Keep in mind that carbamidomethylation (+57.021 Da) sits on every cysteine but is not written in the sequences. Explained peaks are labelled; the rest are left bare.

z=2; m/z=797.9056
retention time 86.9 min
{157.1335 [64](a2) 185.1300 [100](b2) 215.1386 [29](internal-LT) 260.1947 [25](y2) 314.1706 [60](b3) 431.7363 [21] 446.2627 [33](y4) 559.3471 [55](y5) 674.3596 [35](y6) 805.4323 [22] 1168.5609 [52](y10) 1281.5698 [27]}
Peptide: LAELTDFMDLGELK - 0.99
PTMs: none
Molecular formula: C71H115N15O24S
Theoretical neutral mass: 1593.7960 Da
Precursor error: +0.4 ppm
Cleavages seen: 7 of 13
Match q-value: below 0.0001
Protein match: Ribosomal protein L11 methyltransferase (prmA, Q97P62)
Protein's organism: Streptococcus pneumoniae

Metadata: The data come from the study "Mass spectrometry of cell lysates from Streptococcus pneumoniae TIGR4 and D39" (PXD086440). Organisms in this study: Streptococcus pneumoniae TIGR4 and Streptococcus pneumoniae D39. Protein cleavage by trypsin. Source instrument: Q Exactive HF.